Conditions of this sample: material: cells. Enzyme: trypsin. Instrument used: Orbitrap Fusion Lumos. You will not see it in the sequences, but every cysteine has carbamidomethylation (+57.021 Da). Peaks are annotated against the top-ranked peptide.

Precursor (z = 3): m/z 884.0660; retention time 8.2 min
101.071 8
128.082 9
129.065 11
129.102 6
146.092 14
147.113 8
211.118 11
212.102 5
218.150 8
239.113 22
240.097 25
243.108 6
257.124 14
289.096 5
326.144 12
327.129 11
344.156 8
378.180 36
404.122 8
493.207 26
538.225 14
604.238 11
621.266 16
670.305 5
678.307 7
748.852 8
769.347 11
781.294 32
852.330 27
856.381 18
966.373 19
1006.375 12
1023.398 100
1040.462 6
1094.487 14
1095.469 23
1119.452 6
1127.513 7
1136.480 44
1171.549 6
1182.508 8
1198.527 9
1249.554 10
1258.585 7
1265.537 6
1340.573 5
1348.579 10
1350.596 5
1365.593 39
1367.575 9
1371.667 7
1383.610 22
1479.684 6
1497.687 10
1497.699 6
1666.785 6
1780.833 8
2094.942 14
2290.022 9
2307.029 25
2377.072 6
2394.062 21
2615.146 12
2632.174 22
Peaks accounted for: y1 +K at 147.113, y2 +A at 218.150, y3 +C at 378.180, y4 +D at 493.207, y5 +Q at 621.266, y6 +C at 781.294, y7 +A at 852.330, y8 +N at 966.373, y9 +G at 1023.398, y10 +L at 1136.480, y11 +L at 1249.554, y19 at 2094.942, y21 +PD at 2307.029, y22 +S at 2394.062, b2 +QQ at 257.124, b3 +S at 344.156, y1-18 at 129.102, y5-17 at 604.238, y9-17 at 1006.375, y10-17 at 1119.452, y21-17 at 2290.022, b2-18 at 239.113, b2-17 at 240.097, b3-18 at 326.144, b3-17 at 327.129, b5-18 at 538.225, b10-18 at 1094.487, b10-17 at 1095.469, b11-17 at 1182.508, b13-18 at 1383.610, b14-17 at 1497.687, b14-18^2 at 748.852, b16-18 at 1666.785, b17-18 at 1780.833, a1 at 101.071, int GNA at 243.108, int CQ at 289.096, int CQD at 404.122
Top candidate: QQSPDADRVDSTTLLGNACQDCAK [99%]
Chemical formula: C104H172N34O43S2 | Explained intensity: 72% | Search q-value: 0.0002